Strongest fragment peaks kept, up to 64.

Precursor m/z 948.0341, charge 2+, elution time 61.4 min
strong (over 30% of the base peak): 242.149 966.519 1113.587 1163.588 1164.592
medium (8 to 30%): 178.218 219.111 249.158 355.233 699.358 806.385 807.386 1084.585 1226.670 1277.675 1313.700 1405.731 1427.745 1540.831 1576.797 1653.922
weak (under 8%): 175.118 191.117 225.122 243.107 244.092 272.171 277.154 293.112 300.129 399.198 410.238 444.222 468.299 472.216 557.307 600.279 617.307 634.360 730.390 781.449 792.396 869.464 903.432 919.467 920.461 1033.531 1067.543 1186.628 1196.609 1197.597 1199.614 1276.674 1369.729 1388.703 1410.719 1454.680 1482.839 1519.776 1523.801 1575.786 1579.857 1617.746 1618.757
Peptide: LQILNSIFPGIGC[Propionamide]PVPR
Confidence: 75%
Peak labels: [(175.118, "y1"), (225.122, "b2-NH3"), (242.149, "b2"), (272.171, "y2"), (355.233, "b3"), (468.299, "y4"), (699.358, "y6"), (869.464, "y8"), (966.519, "y9"), (1113.587, "y10"), (1226.670, "y11"), (1313.700, "y12"), (1523.801, "y14-NH3"), (1540.831, "y14"), (1653.922, "y15")]

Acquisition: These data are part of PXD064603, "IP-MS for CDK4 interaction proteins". The specimen is from Homo sapiens. Digestion of the proteins employed trypsin. Spectra were acquired by HCD fragmentation; the instrument was Orbitrap Fusion Lumos.